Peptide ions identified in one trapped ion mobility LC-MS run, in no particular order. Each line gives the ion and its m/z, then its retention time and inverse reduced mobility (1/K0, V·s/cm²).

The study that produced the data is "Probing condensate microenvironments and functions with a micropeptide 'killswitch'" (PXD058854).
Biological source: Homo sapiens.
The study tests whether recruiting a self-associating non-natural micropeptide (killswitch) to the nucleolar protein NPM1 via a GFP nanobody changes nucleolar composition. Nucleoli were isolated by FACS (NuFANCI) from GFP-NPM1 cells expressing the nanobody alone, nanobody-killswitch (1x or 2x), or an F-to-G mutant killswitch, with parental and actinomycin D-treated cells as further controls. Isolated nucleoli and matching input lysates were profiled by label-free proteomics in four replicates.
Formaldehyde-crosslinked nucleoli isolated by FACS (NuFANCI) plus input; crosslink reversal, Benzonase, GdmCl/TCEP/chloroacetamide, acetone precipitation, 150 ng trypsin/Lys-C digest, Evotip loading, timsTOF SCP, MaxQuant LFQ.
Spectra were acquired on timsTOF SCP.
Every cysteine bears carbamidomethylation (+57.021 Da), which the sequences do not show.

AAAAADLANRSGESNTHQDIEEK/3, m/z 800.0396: 16.2 min, 1/K0 1.001
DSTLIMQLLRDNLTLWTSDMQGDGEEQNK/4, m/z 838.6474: 63.7 min, 1/K0 0.974
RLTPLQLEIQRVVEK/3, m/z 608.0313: 40.9 min, 1/K0 0.899
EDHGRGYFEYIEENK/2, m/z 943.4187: 29.1 min, 1/K0 1.111
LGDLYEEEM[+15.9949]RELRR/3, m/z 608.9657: 34.0 min, 1/K0 0.832
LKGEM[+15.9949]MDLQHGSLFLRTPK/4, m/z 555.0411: 37.3 min, 1/K0 0.829
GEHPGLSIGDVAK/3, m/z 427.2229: 25.8 min, 1/K0 0.726
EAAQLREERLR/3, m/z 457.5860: 14.3 min, 1/K0 0.753
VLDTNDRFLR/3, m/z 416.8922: 25.9 min, 1/K0 0.741
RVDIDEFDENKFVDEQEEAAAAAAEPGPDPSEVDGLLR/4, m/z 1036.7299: 48.5 min, 1/K0 0.953
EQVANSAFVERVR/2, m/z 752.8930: 24.1 min, 1/K0 1.042
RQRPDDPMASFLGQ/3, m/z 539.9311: 38.5 min, 1/K0 0.755
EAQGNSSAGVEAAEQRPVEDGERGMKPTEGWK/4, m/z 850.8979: 24.8 min, 1/K0 1.067
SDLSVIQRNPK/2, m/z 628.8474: 19.1 min, 1/K0 0.942
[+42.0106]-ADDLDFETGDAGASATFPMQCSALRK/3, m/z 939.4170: 45.6 min, 1/K0 1.056
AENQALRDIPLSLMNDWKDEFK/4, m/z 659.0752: 55.4 min, 1/K0 0.937
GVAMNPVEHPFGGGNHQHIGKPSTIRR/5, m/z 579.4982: 21.6 min, 1/K0 0.916
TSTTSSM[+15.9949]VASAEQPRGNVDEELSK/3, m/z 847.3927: 27.3 min, 1/K0 0.970
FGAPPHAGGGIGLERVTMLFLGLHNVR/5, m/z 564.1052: 55.2 min, 1/K0 0.888
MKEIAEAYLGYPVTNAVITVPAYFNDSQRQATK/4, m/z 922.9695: 51.9 min, 1/K0 1.146
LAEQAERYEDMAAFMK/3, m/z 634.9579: 37.7 min, 1/K0 0.896
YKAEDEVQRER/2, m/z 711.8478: 11.4 min, 1/K0 0.970
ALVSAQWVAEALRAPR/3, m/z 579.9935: 48.8 min, 1/K0 0.824
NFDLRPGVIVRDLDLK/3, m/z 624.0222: 46.4 min, 1/K0 0.891
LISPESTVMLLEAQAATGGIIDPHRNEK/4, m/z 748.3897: 55.7 min, 1/K0 0.949
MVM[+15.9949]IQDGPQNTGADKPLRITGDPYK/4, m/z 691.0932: 31.7 min, 1/K0 0.991
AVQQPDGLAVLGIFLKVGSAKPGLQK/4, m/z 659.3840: 59.0 min, 1/K0 0.934
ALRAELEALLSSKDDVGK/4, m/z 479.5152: 41.5 min, 1/K0 0.821
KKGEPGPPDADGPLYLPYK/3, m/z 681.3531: 33.2 min, 1/K0 0.880
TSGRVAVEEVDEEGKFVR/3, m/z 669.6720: 26.2 min, 1/K0 0.941
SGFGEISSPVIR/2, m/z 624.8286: 36.5 min, 1/K0 0.919
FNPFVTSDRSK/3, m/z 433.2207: 26.6 min, 1/K0 0.753
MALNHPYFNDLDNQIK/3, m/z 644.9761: 37.4 min, 1/K0 0.876
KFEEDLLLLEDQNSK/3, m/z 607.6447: 40.4 min, 1/K0 0.873
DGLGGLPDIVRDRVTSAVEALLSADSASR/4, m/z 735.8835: 63.6 min, 1/K0 0.970
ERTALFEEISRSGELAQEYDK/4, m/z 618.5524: 40.1 min, 1/K0 0.887
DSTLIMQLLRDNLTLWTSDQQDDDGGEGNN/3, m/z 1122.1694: 63.8 min, 1/K0 1.093
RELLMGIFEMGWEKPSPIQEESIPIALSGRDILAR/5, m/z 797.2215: 60.4 min, 1/K0 1.049
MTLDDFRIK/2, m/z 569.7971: 36.6 min, 1/K0 0.926
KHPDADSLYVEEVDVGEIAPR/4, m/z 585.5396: 38.5 min, 1/K0 0.870
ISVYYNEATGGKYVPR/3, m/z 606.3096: 29.0 min, 1/K0 0.923
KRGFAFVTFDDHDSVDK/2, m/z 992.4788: 31.6 min, 1/K0 1.169
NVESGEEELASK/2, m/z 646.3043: 16.7 min, 1/K0 0.946
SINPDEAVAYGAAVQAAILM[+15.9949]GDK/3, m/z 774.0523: 55.3 min, 1/K0 1.048